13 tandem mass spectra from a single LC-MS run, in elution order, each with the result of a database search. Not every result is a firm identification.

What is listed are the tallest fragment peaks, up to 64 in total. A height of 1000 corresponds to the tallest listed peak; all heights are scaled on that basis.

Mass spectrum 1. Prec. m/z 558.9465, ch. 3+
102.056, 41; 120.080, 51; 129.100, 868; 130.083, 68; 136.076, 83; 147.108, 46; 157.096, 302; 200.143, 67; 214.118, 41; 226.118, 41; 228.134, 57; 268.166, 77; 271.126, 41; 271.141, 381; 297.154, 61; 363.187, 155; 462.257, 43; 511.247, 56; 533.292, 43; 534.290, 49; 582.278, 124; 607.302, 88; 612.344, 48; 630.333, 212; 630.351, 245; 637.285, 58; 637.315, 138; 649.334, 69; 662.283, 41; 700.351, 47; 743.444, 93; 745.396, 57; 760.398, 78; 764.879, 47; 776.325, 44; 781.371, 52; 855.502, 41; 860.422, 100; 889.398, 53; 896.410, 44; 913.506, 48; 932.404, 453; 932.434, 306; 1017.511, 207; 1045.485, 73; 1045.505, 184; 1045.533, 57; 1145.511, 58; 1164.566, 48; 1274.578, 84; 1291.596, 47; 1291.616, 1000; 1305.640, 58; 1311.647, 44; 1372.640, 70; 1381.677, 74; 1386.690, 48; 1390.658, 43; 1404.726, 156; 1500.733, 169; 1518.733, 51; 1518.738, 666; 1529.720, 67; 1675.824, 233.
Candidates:
1) GVNLPGAAVDLPAVSEK with a calcium ion in place of two protons (+37.947 Da); the site is not settled: 90%
Fragment assignments:
m/z 363.187: y(3)
m/z 462.257: y(4)
m/z 533.292: y(5)
m/z 630.351: y(6)
m/z 743.444: y(7)
m/z 896.410: y(8)
m/z 1291.616: y(13)
m/z 1404.726: y(14)
m/z 1518.738: y(15)
m/z 157.096: b(2)
m/z 271.141: b(3)
m/z 932.404: b(10)
m/z 1045.505: b(11)
m/z 612.344: y(6)-H2O
m/z 1274.578: y(13)-NH3
m/z 637.315: y(13)-H2O++
m/z 1386.690: y(14)-H2O
m/z 1500.733: y(15)-H2O
m/z 1381.677: b(15)-H2O
m/z 129.100: a(2)
m/z 1017.511: a(11)
m/z 214.118: internal VN
m/z 226.118: internal PGA
m/z 228.134: internal NL
m/z 268.166: internal LPG
m/z 297.154: internal PGAA
m/z 102.056: immonium E

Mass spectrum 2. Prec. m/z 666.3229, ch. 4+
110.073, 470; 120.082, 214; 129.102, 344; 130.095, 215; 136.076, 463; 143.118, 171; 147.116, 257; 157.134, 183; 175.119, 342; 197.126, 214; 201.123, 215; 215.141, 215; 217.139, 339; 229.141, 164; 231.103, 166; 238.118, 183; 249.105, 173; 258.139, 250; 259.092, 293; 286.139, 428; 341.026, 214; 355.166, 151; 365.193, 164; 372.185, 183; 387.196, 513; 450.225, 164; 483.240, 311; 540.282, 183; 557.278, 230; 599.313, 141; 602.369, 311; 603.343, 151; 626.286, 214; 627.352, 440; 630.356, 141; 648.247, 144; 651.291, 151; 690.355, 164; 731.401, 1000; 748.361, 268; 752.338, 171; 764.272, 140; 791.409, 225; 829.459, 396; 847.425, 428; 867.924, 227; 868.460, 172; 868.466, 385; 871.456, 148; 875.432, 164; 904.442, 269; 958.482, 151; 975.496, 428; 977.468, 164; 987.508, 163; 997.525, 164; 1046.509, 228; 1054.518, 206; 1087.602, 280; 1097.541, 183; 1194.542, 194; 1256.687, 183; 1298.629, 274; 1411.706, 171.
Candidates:
1) KEELEEVAH[+57.0215]ELAETEHENTVLR: 30%
2) KEELEEVAHE[+57.0215]LAETEHENTVLR: 5%
3) none of these: 65%
Fragment assignments (best match):
m/z 175.119: y(1)
m/z 602.369: y(5)
m/z 731.401: y(6)
m/z 868.466: y(7)
m/z 997.525: y(8)
m/z 1298.629: y(11)
m/z 1411.706: y(12)
m/z 867.924: y(14)++
m/z 626.286: b(10)++
m/z 483.240: b(4)-NH3
m/z 365.193: internal VAH[+57.0215]
m/z 110.073: immonium H

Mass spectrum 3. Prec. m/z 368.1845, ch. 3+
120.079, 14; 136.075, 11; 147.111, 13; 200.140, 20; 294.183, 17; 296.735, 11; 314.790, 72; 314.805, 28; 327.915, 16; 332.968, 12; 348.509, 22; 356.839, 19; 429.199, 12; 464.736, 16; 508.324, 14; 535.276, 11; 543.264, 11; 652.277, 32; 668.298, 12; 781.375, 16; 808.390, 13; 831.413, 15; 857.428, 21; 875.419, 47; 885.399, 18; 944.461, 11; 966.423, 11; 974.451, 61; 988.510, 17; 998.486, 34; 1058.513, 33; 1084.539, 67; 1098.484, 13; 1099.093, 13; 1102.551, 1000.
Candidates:
1) NLLSETIFK plus a calcium ion in place of two protons (+37.947 Da), site not determined: 40%
2) none of these: 60%
Fragment assignments:
m/z 147.111: y(1)
m/z 294.183: y(2)
m/z 875.419: y(7)
m/z 988.510: y(8)
m/z 429.199: y(7)-H2O++
m/z 200.140: a(2)
m/z 1102.551: prec
m/z 120.079: immonium F

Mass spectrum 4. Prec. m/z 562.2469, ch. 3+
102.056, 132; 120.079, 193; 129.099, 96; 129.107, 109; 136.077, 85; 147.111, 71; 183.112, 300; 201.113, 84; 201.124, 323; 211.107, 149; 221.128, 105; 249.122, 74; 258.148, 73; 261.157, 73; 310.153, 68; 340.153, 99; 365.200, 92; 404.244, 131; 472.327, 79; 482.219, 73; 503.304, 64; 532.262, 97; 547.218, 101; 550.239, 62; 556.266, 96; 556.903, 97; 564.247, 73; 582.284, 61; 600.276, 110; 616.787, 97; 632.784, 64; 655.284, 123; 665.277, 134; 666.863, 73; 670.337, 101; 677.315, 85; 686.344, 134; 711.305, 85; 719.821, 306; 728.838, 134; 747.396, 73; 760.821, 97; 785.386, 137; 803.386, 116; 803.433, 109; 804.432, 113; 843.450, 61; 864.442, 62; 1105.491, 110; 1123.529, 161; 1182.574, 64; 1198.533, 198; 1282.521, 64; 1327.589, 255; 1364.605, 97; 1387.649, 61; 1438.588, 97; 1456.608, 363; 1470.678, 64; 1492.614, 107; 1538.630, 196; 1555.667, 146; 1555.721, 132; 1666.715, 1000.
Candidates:
1) EVEELLQEIQC[+57.0215]EK + a calcium ion in place of two protons (+37.947 Da) (site open): 90%
Fragment assignments:
m/z 147.111: y(1)
m/z 564.247: y(4)
m/z 677.315: y(5)
m/z 1198.533: y(9)
m/z 1327.589: y(10)
m/z 1456.608: y(11)
m/z 1555.721: y(12)
m/z 600.276: b(5)
m/z 1538.630: b(12)
m/z 129.099: y(1)-H2O
m/z 258.148: y(2)-H2O
m/z 547.218: y(4)-NH3
m/z 655.284: y(10)-H2O++
m/z 1438.588: y(11)-H2O
m/z 719.821: y(11)-H2O++
m/z 211.107: b(2)-H2O
m/z 340.153: b(3)-H2O
m/z 582.284: b(5)-H2O
m/z 102.056: a(1)
m/z 201.124: a(2)

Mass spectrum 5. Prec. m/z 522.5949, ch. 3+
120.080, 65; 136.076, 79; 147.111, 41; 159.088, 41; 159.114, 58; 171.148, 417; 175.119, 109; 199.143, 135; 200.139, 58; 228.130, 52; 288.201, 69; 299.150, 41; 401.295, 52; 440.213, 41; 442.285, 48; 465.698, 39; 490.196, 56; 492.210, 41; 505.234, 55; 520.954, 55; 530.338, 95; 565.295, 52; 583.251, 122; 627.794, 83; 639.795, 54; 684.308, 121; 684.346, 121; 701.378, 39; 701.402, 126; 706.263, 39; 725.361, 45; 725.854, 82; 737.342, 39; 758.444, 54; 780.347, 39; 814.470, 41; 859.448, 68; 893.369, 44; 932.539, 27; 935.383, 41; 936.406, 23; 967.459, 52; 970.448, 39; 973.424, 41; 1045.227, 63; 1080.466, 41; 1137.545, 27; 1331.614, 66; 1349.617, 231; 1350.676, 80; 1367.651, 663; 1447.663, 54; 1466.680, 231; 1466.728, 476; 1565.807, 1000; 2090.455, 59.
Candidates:
1) VVISEQNVEELLR, carrying a calcium ion in place of two protons (+37.947 Da) at an undetermined site: 90%
Fragment assignments:
m/z 175.119: y(1)
m/z 288.201: y(2)
m/z 530.338: y(4)
m/z 758.444: y(6)
m/z 627.794: y(10)++
m/z 1367.651: y(11)
m/z 1466.728: y(12)
m/z 199.143: b(2)
m/z 1349.617: y(11)-H2O
m/z 725.361: y(12)-NH3++
m/z 171.148: a(2)

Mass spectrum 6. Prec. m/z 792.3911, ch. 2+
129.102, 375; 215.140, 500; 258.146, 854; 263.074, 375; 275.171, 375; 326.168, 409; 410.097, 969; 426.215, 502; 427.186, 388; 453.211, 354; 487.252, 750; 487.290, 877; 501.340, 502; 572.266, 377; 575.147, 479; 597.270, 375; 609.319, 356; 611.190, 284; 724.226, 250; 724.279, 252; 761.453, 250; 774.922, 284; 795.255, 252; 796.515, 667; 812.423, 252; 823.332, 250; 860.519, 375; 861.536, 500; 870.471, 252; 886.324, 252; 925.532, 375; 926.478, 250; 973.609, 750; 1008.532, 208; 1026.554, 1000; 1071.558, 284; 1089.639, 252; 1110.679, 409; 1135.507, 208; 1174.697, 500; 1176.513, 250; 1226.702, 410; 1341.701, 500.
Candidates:
1) MDM[+31.9898]SNIVLM[+15.9949]LIQK: 70%
2) M[+31.9898]DMSNIVLM[+15.9949]LIQK: 15%
Fragment assignments (best match):
m/z 275.171: y(2)
m/z 501.340: y(4)
m/z 761.453: y(6)
m/z 860.519: y(7)
m/z 973.609: y(8)
m/z 1174.697: y(10)
m/z 611.190: b(5)
m/z 724.279: b(6)
m/z 823.332: b(7)
m/z 129.102: y(1)-H2O
m/z 258.146: y(2)-NH3

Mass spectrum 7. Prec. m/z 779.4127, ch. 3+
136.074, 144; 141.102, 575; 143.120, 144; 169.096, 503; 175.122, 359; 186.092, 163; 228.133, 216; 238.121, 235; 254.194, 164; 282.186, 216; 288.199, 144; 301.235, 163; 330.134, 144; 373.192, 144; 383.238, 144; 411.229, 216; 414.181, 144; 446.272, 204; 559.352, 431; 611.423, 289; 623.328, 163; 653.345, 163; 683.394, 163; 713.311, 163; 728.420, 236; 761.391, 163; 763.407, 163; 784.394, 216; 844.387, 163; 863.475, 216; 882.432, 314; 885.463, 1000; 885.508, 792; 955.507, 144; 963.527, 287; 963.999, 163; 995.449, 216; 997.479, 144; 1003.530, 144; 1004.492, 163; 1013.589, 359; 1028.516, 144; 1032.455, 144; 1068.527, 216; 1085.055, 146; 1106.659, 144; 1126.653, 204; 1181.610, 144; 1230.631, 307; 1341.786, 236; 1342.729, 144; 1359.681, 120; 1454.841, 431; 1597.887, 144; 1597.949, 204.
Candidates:
1) PALEEAEAALNTIKPNDIATVR: 90%
Intensity explained: 39%
Fragment assignments:
m/z 446.272: y(4)
m/z 559.352: y(5)
m/z 885.463: y(8)
m/z 1013.589: y(9)
m/z 1126.653: y(10)
m/z 1454.841: y(13)
m/z 863.475: y(16)++
m/z 963.527: y(18)++
m/z 169.096: b(2)
m/z 282.186: b(3)
m/z 411.229: b(4)
m/z 882.432: b(9)
m/z 141.102: a(2)
m/z 330.134: internal EEA

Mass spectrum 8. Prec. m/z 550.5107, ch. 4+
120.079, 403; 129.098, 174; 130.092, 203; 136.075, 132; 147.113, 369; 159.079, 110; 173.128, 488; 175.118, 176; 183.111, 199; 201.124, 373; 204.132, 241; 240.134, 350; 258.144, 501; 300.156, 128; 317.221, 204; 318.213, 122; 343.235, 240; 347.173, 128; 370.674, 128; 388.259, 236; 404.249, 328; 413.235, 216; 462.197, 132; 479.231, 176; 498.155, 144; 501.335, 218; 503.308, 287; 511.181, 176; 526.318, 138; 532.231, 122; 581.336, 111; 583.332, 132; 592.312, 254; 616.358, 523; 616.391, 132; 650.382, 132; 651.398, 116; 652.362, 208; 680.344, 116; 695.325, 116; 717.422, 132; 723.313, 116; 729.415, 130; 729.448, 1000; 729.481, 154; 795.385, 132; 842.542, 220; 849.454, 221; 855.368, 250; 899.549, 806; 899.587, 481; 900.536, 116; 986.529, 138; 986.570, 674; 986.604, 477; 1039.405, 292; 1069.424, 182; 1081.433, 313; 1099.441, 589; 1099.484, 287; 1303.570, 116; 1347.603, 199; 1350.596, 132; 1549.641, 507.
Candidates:
1) NLHNITGVLMTDSDFVSAVK with a calcium ion in place of two protons (+37.947 Da) (unlocalised): 40%
2) none of these: 60%
Fragment assignments:
m/z 147.113: y(1)
m/z 317.221: y(3)
m/z 404.249: y(4)
m/z 650.382: y(6)
m/z 1350.596: y(12)
m/z 479.231: b(4)
m/z 592.312: b(5)
m/z 849.454: b(8)
m/z 1347.603: b(12)
m/z 1549.641: b(14)
m/z 120.079: immonium F

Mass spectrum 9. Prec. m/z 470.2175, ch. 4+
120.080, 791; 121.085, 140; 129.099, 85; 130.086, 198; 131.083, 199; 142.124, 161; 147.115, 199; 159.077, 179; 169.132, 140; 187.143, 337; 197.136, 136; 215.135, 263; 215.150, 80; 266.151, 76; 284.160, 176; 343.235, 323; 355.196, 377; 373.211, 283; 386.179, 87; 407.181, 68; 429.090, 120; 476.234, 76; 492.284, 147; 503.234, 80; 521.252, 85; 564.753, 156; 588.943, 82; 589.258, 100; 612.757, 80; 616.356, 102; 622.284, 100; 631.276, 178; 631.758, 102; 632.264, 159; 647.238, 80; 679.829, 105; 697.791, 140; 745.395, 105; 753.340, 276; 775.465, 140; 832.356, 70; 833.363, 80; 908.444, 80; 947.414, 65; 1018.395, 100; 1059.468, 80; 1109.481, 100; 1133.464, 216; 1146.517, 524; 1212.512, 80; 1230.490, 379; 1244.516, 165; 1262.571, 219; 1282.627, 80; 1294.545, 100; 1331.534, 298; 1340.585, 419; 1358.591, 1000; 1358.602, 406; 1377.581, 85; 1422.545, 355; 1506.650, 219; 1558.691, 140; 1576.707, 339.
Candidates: unidentified

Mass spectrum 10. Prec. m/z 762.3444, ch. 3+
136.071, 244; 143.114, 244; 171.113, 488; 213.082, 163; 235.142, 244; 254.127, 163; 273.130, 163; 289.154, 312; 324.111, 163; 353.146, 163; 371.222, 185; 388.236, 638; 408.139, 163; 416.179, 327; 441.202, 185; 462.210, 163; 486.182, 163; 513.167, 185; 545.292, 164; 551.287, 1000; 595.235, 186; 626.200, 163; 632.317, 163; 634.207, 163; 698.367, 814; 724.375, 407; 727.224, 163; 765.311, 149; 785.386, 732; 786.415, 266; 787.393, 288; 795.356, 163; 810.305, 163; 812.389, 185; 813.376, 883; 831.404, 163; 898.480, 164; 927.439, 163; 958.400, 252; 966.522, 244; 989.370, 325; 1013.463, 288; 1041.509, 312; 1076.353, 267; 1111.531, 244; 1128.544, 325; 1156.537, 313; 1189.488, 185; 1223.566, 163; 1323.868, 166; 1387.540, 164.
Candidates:
1) AVISPDGEC[+57.0215]S[+27.9949]IDDLSFYVNR: 15%
2) AVIS[+27.9949]PDGEC[+57.0215]SIDDLSFYVNR: 15%
3) none of these: 70%
Fragment assignments (best match):
m/z 388.236: y(3)
m/z 551.287: y(4)
m/z 698.367: y(5)
m/z 785.386: y(6)
m/z 898.480: y(7)
m/z 1128.544: y(9)
m/z 171.113: b(2)
m/z 371.222: b(4)

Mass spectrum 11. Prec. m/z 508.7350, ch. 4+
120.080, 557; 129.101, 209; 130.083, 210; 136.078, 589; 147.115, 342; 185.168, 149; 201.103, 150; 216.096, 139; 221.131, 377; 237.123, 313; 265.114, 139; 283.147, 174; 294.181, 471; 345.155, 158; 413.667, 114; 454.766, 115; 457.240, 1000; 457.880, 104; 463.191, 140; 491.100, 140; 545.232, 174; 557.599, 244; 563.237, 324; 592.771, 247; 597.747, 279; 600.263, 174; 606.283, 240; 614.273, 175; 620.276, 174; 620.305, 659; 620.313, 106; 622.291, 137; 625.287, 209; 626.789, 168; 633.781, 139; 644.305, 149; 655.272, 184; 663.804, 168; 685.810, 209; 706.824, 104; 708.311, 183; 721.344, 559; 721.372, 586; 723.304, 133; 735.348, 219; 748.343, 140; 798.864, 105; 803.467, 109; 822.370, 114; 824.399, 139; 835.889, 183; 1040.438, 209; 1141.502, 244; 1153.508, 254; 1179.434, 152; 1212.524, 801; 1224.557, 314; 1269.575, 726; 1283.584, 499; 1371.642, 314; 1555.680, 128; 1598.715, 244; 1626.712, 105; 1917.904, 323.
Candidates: no reliable match

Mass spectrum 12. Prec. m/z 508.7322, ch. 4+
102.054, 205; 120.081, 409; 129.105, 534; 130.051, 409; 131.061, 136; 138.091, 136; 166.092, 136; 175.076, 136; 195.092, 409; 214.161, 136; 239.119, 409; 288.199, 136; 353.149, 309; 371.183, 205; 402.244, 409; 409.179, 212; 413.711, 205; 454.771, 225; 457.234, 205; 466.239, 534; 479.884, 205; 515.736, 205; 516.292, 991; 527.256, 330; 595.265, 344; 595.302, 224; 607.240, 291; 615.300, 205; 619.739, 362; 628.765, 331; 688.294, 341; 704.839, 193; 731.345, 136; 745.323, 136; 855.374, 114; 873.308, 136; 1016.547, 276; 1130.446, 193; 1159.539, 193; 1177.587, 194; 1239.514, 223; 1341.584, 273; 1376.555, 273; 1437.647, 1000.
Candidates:
1) THNLEPYFESFINNLR plus a potassium ion in place of a proton (+37.956 Da), site not determined: 40%
2) none of these: 60%
Fragment assignments:
m/z 288.199: y(2)
m/z 402.244: y(3)
m/z 516.292: y(4)
m/z 515.736: y(8)++
m/z 1437.647: y(11)
m/z 466.239: b(4)
m/z 1159.539: y(9)-H2O
m/z 619.739: b(10)-H2O++
m/z 102.054: immonium E
m/z 120.081: immonium F

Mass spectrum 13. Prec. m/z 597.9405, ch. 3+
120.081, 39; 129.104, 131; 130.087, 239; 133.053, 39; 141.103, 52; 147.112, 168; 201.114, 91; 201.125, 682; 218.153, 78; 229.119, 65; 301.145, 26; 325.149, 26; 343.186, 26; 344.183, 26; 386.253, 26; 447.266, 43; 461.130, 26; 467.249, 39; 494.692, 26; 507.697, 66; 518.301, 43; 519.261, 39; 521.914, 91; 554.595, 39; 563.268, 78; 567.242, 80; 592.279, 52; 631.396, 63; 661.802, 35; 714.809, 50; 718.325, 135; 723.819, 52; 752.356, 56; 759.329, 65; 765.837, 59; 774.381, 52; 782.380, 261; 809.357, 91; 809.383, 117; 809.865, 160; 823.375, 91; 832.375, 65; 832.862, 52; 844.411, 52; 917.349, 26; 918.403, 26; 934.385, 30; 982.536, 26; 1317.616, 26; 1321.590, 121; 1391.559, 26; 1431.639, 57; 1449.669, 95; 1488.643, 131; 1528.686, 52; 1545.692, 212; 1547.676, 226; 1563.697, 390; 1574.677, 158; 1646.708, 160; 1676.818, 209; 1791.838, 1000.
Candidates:
1) DINQEVYNFLATAGAK and a calcium ion in place of two protons (+37.947 Da), position not fixed by the fragments: 40%
2) none of these: 60%
Fragment assignments:
m/z 147.112: y(1)
m/z 218.153: y(2)
m/z 518.301: y(6)
m/z 1321.590: y(12)
m/z 1449.669: y(13)
m/z 1563.697: y(14)
m/z 1676.818: y(15)
m/z 229.119: b(2)
m/z 1574.677: b(14)
m/z 130.087: y(1)-NH3
m/z 1431.639: y(13)-H2O
m/z 1545.692: y(14)-H2O
m/z 325.149: b(3)-H2O
m/z 201.125: a(2)
m/z 592.279: prec-NH3+++
m/z 120.081: immonium F

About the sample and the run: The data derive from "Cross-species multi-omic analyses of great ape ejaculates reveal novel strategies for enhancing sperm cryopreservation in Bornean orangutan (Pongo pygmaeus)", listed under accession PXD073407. The study's record names Pan troglodytes and Pongo pygmaeus. The sample: material: sperm cells. The digest was prepared with trypsin. Data acquired on Orbitrap Fusion.